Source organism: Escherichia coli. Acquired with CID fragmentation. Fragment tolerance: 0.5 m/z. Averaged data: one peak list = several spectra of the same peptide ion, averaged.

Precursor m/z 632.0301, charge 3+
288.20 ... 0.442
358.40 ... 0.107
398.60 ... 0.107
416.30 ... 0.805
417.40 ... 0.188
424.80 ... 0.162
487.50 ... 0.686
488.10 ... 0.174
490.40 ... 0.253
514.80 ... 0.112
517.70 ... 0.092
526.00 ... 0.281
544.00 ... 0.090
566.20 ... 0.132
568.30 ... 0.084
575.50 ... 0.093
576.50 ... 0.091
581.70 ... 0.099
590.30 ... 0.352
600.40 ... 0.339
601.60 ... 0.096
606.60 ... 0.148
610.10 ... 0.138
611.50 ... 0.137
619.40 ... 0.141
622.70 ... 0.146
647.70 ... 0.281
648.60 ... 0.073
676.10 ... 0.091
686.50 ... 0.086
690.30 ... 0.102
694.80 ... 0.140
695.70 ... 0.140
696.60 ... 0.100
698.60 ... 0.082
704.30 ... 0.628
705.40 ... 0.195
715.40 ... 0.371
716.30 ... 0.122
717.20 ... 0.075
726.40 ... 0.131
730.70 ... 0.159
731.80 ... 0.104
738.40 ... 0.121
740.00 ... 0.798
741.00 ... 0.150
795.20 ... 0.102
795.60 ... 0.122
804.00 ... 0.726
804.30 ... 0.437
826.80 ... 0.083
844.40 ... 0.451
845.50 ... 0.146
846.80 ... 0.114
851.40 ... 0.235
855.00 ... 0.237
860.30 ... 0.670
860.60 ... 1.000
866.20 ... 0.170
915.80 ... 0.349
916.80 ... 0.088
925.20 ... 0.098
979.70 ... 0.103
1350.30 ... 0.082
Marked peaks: [(288.20, "y2 +LR"), (416.30, "y3 +Q"), (487.50, "y4 +A"), (600.40, "y5 +L"), (715.40, "y6 +D"), (358.40, "y6++"), (844.40, "y7 +E"), (514.80, "y9++ +LA"), (855.00, "y16++"), (979.70, "b10"), (490.40, "b10++"), (526.00, "b11++ +A"), (590.30, "b12++ +E"), (704.30, "b14++ +DL"), (740.00, "b15++ +A"), (804.00, "b16++ +Q"), (860.60, "b17++ +L"), (424.80, "b9-H2O++"), (417.40, "y3 isotope"), (601.60, "y5 isotope"), (716.30, "y6 isotope"), (845.50, "y7 isotope")]
First choice: NALKGPITALAEDLAQLR
Conf.: confident, 99%
Elemental formula: C83H144N24O26
Theoretical neutral mass: 1893.0684 Da
Bond coverage: 10 of 17
Protein match: Iron uptake system component EfeO (efeO, P0AB24)
Position in protein: 352-369